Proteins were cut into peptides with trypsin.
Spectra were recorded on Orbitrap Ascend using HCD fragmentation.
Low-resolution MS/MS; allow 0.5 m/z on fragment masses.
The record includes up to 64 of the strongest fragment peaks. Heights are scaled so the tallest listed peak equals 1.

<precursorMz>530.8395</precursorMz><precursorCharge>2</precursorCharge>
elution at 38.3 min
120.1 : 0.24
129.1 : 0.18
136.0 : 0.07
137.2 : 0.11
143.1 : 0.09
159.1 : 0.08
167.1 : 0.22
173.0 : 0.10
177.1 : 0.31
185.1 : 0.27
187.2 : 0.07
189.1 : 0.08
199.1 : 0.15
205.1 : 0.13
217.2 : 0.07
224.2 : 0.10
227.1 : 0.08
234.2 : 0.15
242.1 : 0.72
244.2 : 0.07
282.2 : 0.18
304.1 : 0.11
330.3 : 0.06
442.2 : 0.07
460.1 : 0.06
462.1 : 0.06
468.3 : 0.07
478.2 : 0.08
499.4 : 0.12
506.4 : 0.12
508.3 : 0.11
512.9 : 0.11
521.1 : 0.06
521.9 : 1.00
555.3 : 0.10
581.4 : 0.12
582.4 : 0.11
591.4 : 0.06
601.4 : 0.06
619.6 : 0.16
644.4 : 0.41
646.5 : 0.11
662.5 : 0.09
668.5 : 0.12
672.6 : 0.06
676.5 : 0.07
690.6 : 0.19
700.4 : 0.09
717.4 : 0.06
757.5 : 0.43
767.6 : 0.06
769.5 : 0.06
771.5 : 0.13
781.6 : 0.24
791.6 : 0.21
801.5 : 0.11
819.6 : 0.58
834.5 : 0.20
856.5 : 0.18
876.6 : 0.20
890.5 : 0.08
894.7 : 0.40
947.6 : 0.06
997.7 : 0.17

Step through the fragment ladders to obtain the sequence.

With m/z 530.8395 and charge 2+, the precursor has a neutral mass of 1059.664 Da.

y ions: C-terminus first, starting mass water plus a proton (19.018):
y(n) 185.1: +166.1 = residues not identified by this step
y(n) 242.1: +57.0 = G
y(n) 442.2: +200.1 = a gap (could be A + E, or L/I + S, or T + V, in either order)
y(n) 555.3: +113.1 = L/I
y(n) 668.5: +113.2 = L/I
y(n) 781.6: +113.1 = L/I
y(n) 894.7: +113.1 = L/I
The whole peptide (MH+) lies 166.0 above the last y ion, matching residues not identified by this step

b series, read from the N-terminus, starting from a proton (1.007):
b(n) 506.4: +505.4 = residues not identified by this step
b(n) 619.6: +113.2 = L/I
b(n) 690.6: +71.0 = A
b(n) 819.6: +129.0 = E
b(n) 876.6: +57.0 = G
Taking water and the last b ion from MH+ leaves 166.1 = residues not identified by this step

What the steps support is [gap 166.0]LLLLAEG[gap 166.1]; they leave the rest open. Mass does not tell L from I, so L stands for either.

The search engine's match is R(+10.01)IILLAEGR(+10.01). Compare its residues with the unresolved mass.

R(+10.01) weighs 166.109, for the gap of 166.0.
R(+10.01) weighs 166.109, for the gap of 166.1.
The peptide's calculated mass is 1059.667 Da.

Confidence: 99%
What each peak is:
* 521.9 = prec-H2O 2+
* 242.1 = y2
* 819.6 = b7
* 894.7 = y8
* 185.1 = y1
* 781.6 = y7
* 876.6 = b8
* 690.6 = b6
* 619.6 = b5
* 506.4 = b4
* 668.5 = y6
* 801.5 = b7-H2O
* 224.2 = y2-H2O
* 555.3 = y5
* 442.2 = y4
* 672.6 = b6-H2O
* 601.4 = b5-H2O